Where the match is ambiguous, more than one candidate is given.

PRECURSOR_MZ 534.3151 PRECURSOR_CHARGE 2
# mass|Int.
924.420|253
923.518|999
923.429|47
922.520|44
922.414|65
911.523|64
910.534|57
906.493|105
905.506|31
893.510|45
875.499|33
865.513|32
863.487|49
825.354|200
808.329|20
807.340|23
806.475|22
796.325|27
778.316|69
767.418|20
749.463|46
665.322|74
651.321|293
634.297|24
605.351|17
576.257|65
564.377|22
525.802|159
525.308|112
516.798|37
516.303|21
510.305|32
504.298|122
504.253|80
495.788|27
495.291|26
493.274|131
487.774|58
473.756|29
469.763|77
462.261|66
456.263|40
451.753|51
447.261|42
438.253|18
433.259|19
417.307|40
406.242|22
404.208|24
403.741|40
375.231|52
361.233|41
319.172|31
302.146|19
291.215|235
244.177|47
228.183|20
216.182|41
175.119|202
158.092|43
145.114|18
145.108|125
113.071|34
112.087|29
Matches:
#1 [iTRAQ4plex]-K[iTRAQ4plex]FGQGSR, 99%
Mods: an iTRAQ 4-plex tag on the N-terminus and an iTRAQ 4-plex tag on K1
Error: +2.7 ppm
Bond coverage: 5 of 6
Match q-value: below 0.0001
Precursor neutral mass: 1066.616 Da
Order taken from the database: G3-Q4
Fragment matches: imm. R-NH3 at 112.087, tag ion at 145.108, y(1)-NH3 at 158.092, y(1) at 175.119, y(3)-NH3 at 302.146, y(3) at 319.172, b(4)²⁺ at 375.231, b(5)²⁺ at 403.741, b(1) at 417.307, b(6)-H2O²⁺ at 438.253, b(6)²⁺ at 447.261, y(5) at 504.253, p-H2O²⁺ at 525.308, p-NH3²⁺ at 525.802, b(2) at 564.377, y(6)-NH3 at 634.297, y(6) at 651.321, b(4) at 749.463, b(5) at 806.475, a(6) at 865.513, b(6)-H2O at 875.499, b(6) at 893.510

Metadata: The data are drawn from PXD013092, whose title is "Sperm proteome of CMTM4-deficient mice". The biological material was derived from Mus musculus. Recorded for this sample: material: sperm; itraq mix: Cmtm4 knockout and wild type. Digested with trypsin. Instrument: Q Exactive.